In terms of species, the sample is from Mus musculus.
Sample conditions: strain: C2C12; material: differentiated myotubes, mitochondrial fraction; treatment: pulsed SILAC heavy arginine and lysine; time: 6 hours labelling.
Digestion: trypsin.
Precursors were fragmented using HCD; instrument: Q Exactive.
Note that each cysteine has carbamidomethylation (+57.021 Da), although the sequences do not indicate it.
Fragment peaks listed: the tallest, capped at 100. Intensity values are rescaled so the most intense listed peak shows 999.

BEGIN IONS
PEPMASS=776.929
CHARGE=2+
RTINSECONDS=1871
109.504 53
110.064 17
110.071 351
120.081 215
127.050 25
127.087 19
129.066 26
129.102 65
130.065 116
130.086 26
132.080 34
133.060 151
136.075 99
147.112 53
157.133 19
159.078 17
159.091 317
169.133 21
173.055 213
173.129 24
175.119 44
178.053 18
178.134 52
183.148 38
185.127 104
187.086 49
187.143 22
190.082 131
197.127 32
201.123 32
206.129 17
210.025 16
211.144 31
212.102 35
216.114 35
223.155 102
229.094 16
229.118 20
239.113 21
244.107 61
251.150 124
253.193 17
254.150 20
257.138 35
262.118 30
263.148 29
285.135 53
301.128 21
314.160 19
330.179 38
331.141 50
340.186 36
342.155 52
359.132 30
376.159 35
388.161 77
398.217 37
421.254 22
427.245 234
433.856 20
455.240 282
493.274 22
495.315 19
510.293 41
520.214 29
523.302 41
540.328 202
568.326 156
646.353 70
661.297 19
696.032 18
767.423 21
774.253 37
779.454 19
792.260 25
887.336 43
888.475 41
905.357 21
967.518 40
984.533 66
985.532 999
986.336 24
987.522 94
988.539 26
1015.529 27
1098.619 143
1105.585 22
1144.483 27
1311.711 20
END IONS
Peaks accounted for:
- immonium H, 110.071
- immonium F, 120.081
- immonium Y, 136.075
- y1, 185.127
- internal PLE, 340.186
- internal GFH, 342.155
- internal FHL, 398.217
- a4, 427.245
- b4, 455.240
- y8 2+, 493.274
- internal PLEVA, 510.293
- a5, 540.328
- b5, 568.326
- y5, 646.353
- y7, 888.475
- y8-H2O, 967.518
- y8, 985.532
- y9, 1098.619
Call: LGFHLPLEVAYQR(+10)
Est. probability: 55%
Neutral mass: 1551.843 Da